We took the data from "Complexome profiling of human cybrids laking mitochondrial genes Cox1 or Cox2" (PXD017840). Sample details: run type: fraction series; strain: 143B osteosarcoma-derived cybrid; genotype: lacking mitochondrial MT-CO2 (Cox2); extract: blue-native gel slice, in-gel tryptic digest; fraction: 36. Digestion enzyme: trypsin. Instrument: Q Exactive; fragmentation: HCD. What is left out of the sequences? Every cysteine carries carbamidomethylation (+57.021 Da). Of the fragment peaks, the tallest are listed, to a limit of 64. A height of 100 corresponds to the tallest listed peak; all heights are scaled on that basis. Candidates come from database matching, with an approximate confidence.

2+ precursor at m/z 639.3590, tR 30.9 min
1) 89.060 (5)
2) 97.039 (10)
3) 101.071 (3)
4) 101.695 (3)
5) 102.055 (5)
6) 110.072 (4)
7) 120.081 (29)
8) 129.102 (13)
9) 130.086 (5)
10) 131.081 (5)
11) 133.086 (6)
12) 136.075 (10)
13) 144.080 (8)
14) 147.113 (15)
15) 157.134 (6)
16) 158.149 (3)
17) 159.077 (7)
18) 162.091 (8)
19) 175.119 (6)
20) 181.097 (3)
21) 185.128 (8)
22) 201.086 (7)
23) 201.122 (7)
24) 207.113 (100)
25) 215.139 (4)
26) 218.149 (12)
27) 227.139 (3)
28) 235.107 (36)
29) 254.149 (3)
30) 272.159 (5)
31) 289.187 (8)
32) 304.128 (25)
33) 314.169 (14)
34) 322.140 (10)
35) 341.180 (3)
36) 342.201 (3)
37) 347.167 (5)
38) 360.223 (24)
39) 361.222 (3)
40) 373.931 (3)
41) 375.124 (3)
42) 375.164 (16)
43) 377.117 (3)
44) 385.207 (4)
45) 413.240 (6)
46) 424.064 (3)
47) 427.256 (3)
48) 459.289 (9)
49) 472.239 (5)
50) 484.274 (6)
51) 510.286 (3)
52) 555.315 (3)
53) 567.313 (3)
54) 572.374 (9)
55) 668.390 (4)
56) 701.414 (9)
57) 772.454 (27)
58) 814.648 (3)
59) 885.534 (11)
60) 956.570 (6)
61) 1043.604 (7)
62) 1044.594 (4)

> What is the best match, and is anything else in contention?
* SFSALAELVAAAK: confident

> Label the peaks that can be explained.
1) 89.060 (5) ?
2) 97.039 (10) ?
3) 101.071 (3) ?
4) 101.695 (3) ?
5) 102.055 (5) Imm-E
6) 110.072 (4) ?
7) 120.081 (29) Imm-F
8) 129.102 (13) y1-H2O
9) 130.086 (5) y1-NH3
10) 131.081 (5) internal-SA-CO
11) 133.086 (6) ?
12) 136.075 (10) ?
13) 144.080 (8) ?
14) 147.113 (15) y1
15) 157.134 (6) internal-AL-CO
16) 158.149 (3) ?
17) 159.077 (7) internal-SA
18) 162.091 (8) ?
19) 175.119 (6) ?
20) 181.097 (3) ?
21) 185.128 (8) internal-AL
22) 201.086 (7) internal-AE
23) 201.122 (7) y2-NH3
24) 207.113 (100) a2
25) 215.139 (4) ?
26) 218.149 (12) y2
27) 227.139 (3) ?
28) 235.107 (36) b2
29) 254.149 (3) ?
30) 272.159 (5) y3-NH3
31) 289.187 (8) y3
32) 304.128 (25) b3-H2O
33) 314.169 (14) internal-LAE
34) 322.140 (10) b3
35) 341.180 (3) ?
36) 342.201 (3) internal-ELV
37) 347.167 (5) ?
38) 360.223 (24) y4
39) 361.222 (3) ?
40) 373.931 (3) ?
41) 375.124 (3) ?
42) 375.164 (16) b4-H2O
43) 377.117 (3) ?
44) 385.207 (4) internal-ALAE
45) 413.240 (6) internal-AELV
46) 424.064 (3) ?
47) 427.256 (3) internal-LAEL
48) 459.289 (9) y5
49) 472.239 (5) ?
50) 484.274 (6) ?
51) 510.286 (3) ?
52) 555.315 (3) ?
53) 567.313 (3) ?
54) 572.374 (9) y6
55) 668.390 (4) ?
56) 701.414 (9) y7
57) 772.454 (27) y8
58) 814.648 (3) ?
59) 885.534 (11) y9
60) 956.570 (6) y10
61) 1043.604 (7) y11
62) 1044.594 (4) ?